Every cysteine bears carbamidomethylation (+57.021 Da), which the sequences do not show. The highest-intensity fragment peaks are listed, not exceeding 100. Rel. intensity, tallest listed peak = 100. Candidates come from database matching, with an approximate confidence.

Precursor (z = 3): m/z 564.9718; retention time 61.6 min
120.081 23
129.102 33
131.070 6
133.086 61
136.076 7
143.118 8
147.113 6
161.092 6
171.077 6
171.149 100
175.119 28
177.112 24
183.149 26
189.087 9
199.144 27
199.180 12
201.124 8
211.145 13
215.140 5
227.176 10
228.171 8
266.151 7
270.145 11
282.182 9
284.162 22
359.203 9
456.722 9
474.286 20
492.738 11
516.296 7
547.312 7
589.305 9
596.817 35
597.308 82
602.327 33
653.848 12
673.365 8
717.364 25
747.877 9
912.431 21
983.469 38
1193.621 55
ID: VVSTLPIT[Formyl]HQDWLR (0.85); other (0.15)
Formula: C77H121N21O22; Precursor error: -3.5 ppm; Intensity explained: 54%; Cleavages seen: 8 of 13; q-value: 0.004; Order taken from the database: S3-T4, P6-I7, T8-H9, W12-L13
Labelled peaks: int. ST-CO (161.092) | int. ST-H2O (171.077) | a2 (171.149) | y1 (175.119) | int. LP-CO (183.149) | int. ST (189.087) | b2 (199.144) | int. LP (211.145) | int. TL (215.140) | y3 (474.286) | y4 (589.305) | y9²⁺ (597.308) | y10²⁺ (653.848) | y5 (717.364) | y12²⁺ (747.877) | y7 (983.469) | y9 (1193.621)

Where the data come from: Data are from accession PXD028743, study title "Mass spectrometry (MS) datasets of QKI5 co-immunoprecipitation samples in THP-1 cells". Organism(s): Homo sapiens. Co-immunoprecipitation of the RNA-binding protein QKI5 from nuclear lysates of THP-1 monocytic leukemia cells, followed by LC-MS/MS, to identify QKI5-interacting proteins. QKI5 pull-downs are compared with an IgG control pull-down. The protease here was trypsin. Peptides were fragmented with HCD and the spectra were recorded on Q Exactive.